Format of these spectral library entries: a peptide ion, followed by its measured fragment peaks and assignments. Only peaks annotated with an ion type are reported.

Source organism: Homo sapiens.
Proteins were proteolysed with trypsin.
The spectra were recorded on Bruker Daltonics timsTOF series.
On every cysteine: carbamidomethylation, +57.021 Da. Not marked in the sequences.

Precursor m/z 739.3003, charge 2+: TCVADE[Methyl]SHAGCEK
m/z 1117.455, i 100, ann y10+
m/z 564.244, i 62, ann y5+
m/z 788.330, i 46, ann y7+
m/z 1216.523, i 45, ann y11+
m/z 730.798, i 37, ann precursor-NH3++
m/z 262.083, i 36, ann b2+
m/z 931.382, i 34, ann y8+
m/z 701.299, i 22, ann y6+
m/z 689.279, i 21, ann y12++ iso1
m/z 1046.414, i 20, ann y9+
m/z 608.768, i 18, ann y11++
m/z 493.206, i 16, ann y4+
m/z 688.781, i 14, ann y12++
m/z 547.217, i 14, ann b5+
m/z 432.193, i 12, ann b4+
m/z 680.279, i 11, ann y12-NH3++
m/z 913.380, i 10, ann y8-H2O+
m/z 361.150, i 10, ann b3+
m/z 1198.503, i 10, ann y11-H2O+
m/z 514.718, i 10, ann y9-H2O++
m/z 777.302, i 9, ann b7+
m/z 466.205, i 7, ann y8++
m/z 1331.492, i 6, ann b12+
Est. probability: 0.90